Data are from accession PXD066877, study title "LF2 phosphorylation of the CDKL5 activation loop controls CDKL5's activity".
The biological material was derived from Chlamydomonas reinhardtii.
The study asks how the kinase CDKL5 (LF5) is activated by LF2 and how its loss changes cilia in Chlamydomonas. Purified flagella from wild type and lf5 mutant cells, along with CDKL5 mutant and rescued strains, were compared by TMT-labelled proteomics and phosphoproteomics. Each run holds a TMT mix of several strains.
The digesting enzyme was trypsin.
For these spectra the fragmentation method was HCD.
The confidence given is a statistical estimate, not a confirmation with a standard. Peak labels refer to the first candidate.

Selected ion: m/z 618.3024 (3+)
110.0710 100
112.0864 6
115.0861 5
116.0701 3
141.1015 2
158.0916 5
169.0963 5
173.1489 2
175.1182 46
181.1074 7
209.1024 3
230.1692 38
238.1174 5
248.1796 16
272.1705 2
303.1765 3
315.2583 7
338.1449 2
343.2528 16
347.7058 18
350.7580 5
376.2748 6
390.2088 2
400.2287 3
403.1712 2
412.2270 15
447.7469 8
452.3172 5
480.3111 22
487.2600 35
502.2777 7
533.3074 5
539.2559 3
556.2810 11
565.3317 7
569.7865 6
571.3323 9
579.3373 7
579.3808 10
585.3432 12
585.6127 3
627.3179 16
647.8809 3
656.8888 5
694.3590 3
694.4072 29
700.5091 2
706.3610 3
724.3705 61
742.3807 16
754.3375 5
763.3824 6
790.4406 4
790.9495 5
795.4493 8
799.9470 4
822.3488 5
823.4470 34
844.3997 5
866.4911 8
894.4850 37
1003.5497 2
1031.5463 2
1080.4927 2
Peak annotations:
m/z 110.0710: Imm-H
m/z 112.0864: Imm-R-NH3
m/z 141.1015: int PA-CO
m/z 158.0916: y1-NH3
m/z 169.0963: int PA
m/z 175.1182: y1
m/z 181.1074: int AH-CO
m/z 209.1024: int AH
m/z 230.1692: intact tag
m/z 303.1765: y2
m/z 315.2583: a1
m/z 338.1449: int EAH
m/z 343.2528: b1
m/z 347.7058: b4(2+)
m/z 390.2088: y3
m/z 412.2270: b5(2+)
m/z 447.7469: b6(2+)
m/z 452.3172: a2
m/z 480.3111: b2
m/z 487.2600: y4
m/z 556.2810: y5-H3PO4
m/z 579.3808: b3
m/z 627.3179: y6-H3PO4
m/z 694.4072: b4
m/z 724.3705: y7-H3PO4
m/z 795.4493: a5
m/z 822.3488: y7
m/z 823.4470: b5
m/z 866.4911: a6
m/z 894.4850: b6
m/z 1003.5497: a7
m/z 1031.5463: b7
Likeliest peptide: [+229.1629]-LHVDEAHPAS[+79.9663]PSQR [0.99]
Chemical formula: C73[13C]4H123N23[15N]O27P; Calculated monoisotopic mass: 1851.8832 Da; Explained intensity: 77%; Bond coverage: 11 of 13; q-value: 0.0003; Protein: Flagellar associated protein (CHLRE_16g696050v5, A0A2K3CS70); Protein positions: 764-777; Protein's organism: Chlamydomonas reinhardtii; Residues the ladder does not order: P8-S10